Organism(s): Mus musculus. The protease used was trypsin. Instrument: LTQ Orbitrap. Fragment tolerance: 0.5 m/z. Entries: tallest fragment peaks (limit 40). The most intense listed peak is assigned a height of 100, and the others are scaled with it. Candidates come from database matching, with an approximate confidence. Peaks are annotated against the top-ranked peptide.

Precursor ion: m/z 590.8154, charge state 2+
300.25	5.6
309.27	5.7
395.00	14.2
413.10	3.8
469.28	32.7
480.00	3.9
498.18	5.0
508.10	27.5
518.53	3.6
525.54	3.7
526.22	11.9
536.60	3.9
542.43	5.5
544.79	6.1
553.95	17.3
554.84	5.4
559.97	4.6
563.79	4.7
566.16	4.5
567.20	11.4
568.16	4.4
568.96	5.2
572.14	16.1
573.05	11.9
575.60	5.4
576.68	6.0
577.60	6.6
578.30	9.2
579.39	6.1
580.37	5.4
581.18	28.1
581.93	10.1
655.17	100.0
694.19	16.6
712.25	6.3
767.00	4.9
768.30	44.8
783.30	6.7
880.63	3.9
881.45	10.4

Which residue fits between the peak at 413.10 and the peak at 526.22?
The spacing of 113.12 matches leucine or isoleucine (L/I), whose residue mass is 113.08.

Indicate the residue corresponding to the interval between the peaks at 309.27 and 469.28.
Between the peaks lies a gap of 160.01, matching cysteine (C) with carbamidomethylation, for which the residue mass is 160.03.

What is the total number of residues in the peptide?
9 residues long.

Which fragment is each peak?
300.25 is b3; 309.27 is y2; 395.00 is b4-H2O; 413.10 is b4; 469.28 is y3; 508.10 is b5-H2O; 526.22 is b5; 655.17 is y4; 694.19 is b6-H2O; 712.25 is b6; 768.30 is y5; 881.45 is y6

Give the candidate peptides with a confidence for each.
EGLLLWC[Carbamidomethyl]QR[Label:13C(6)]
ID confidence: very strong

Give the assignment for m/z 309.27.
m/z 309.27 is identified as y2, representing the last 2 residues (QR), charge 1+.

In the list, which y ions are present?
y2, y3, y4, y5 and y6.

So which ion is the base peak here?
mz=655.17; ion=y4; description=the last 4 residues (WCQR), charge 1+

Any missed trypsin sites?
Missed sites: 0.